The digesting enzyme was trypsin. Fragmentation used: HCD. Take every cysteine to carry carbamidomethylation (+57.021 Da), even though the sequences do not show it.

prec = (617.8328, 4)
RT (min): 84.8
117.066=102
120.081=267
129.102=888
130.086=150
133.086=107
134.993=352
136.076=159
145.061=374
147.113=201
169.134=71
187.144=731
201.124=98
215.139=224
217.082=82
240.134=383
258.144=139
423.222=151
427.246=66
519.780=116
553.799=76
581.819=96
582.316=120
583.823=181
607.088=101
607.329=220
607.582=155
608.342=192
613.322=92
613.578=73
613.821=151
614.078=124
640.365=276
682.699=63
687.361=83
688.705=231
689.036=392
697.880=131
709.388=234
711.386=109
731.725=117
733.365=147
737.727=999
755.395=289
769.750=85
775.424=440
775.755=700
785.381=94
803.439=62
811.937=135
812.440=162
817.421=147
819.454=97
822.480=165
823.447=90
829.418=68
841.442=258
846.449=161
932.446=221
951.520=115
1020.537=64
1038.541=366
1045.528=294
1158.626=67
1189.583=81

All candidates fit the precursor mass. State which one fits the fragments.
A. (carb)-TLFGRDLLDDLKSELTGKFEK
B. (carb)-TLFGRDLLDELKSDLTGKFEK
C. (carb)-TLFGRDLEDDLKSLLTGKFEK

Answer A: (carb)-TLFGRDLLDDLKSELTGKFEK. Counting the matched b and y ions gives 24 for A, 17 for B and 15 for C.

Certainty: 0.99
Fragment ions:
147.113	y1
423.222	y3
608.342	y5
709.388	y6
822.480	y7
951.520	y8
1038.541	y9
519.780	y9²⁺
583.823	y10²⁺
640.365	y11²⁺
427.246	y11³⁺
697.880	y12²⁺
755.395	y13²⁺
811.937	y14²⁺
688.705	y18³⁺
737.727	y19³⁺
775.424	y20³⁺
581.819	y20⁴⁺
145.061	b1
258.144	b2
733.365	b6
846.449	b7
1189.583	b10
682.699	b18³⁺
731.725	b19³⁺
129.102	y1-H2O
130.086	y1-NH3
1020.537	y9-H2O
240.134	b2-H2O
829.418	b7-NH3
117.066	a1
613.322	prec-H2O⁴⁺
613.578	prec-NH3⁴⁺
187.144	int LT-CO
215.139	int LT
217.082	int SE
120.081	imm F
689.036	y18³⁺ M+1
775.755	y20³⁺ M+1
812.440	y14²⁺ M+1